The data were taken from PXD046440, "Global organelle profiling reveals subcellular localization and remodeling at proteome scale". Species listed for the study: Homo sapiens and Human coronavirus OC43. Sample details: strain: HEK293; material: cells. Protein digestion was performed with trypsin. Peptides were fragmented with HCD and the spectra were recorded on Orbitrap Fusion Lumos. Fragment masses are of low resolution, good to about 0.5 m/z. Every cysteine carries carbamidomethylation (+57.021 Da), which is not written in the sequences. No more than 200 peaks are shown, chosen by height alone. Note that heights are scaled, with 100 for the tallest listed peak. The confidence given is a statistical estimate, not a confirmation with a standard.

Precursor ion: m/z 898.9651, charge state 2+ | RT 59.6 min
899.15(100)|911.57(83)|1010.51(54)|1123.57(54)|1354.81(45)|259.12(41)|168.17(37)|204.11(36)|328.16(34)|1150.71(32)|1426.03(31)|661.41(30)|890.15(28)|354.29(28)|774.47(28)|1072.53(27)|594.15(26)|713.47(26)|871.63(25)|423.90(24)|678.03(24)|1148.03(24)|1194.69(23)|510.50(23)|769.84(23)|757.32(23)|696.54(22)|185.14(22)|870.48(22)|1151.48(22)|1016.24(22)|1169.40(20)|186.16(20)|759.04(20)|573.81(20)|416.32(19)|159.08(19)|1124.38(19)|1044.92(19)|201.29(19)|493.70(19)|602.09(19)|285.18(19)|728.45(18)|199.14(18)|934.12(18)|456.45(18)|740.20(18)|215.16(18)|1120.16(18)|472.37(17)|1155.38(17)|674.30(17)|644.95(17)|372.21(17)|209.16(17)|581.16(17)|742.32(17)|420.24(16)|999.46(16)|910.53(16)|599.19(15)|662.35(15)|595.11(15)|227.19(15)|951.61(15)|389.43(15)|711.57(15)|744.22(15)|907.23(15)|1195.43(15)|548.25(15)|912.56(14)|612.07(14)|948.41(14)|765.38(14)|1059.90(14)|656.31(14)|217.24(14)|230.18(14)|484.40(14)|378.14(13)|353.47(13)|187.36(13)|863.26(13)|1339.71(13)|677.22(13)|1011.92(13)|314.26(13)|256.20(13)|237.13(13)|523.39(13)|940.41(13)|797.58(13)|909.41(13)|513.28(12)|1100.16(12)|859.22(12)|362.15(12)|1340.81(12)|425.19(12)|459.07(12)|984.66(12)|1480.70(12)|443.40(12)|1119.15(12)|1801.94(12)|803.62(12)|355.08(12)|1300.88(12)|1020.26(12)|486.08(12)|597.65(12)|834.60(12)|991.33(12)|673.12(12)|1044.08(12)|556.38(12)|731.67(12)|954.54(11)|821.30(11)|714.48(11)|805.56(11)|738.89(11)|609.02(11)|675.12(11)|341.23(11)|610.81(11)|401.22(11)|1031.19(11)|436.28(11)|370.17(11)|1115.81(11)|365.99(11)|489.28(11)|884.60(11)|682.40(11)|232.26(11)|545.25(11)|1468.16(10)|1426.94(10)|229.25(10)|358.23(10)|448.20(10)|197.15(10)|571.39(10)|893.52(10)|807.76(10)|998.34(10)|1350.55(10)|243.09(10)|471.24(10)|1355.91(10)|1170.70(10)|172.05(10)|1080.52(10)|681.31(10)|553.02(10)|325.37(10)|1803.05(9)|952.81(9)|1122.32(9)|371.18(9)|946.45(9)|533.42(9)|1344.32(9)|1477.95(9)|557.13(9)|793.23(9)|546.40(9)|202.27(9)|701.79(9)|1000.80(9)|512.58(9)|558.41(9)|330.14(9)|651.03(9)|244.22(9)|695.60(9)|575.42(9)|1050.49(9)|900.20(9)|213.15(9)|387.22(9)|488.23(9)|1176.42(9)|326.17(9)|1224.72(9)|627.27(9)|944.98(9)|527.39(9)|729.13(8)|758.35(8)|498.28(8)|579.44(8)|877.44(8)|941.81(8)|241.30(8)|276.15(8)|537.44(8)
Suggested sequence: EELACALVHILQSTGR
Posterior probability: 0.99
Theoretical neutral mass: 1795.9251 Da
Share of listed intensity explained: 21%
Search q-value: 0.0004
From protein: Ras GTPase-activating protein nGAP (RASAL2, Q9UJF2)
Order not fixed by the main ion series: S13-T14, G15-R16
Peaks accounted for: 215.16: y2-NH3; 232.26: y2; 259.12: b2; 354.29: b3-H2O; 372.21: b3; 420.24: y4; 425.19: b4-H2O; 548.25: y5; 656.31: b6-H2O; 661.41: y6; 662.35: y6 iso1; 674.30: b6; 713.47: y13^2; 774.47: y7; 890.15: precursor-H2O^2; 893.52: y8-H2O; 911.57: y8; 912.56: y8 iso1; 1010.51: y9; 1123.57: y10; 1124.38: y10 iso1; 1194.69: y11; 1354.81: y12; 1355.91: y12 iso1; 1426.03: y13; 1426.94: y13 iso1